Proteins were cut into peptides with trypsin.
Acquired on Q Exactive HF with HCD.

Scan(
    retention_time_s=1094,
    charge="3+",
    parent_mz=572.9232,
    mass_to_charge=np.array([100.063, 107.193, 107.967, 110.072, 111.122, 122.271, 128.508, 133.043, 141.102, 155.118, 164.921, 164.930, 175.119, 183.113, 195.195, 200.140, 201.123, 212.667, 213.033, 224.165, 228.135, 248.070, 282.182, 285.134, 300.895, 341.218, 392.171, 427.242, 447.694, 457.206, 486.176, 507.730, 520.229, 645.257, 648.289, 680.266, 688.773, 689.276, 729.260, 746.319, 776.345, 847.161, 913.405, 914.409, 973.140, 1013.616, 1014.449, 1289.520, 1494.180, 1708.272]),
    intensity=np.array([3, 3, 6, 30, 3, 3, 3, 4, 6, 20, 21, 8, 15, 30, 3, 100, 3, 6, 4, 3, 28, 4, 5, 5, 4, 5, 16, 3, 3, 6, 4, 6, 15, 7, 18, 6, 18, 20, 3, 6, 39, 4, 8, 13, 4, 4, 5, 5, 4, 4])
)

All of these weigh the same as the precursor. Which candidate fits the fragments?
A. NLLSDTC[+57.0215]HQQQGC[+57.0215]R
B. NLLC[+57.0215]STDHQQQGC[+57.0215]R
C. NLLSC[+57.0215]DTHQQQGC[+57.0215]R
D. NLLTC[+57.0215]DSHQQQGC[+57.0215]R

C = NLLSC[+57.0215]DTHQQQGC[+57.0215]R. Ion matches (b and y): 12 for A, 10 for B, 14 for C and 10 for D.

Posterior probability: 0.99
Labelled peaks:
110.072 → Imm-H
133.043 → Imm-C(cam)
175.119 → y1
183.113 → internal LS-H2O
200.140 → a2
201.123 → internal LS
228.135 → b2
248.070 → internal SC[+57.0215]
341.218 → b3
392.171 → y3
457.206 → y7++
507.730 → y8++
520.229 → y4
645.257 → y10++
648.289 → y5
680.266 → y11-NH3++
688.773 → y11++
689.276 → y11++ iso1
776.345 → y6
913.405 → y7
1014.449 → y8
1289.520 → y10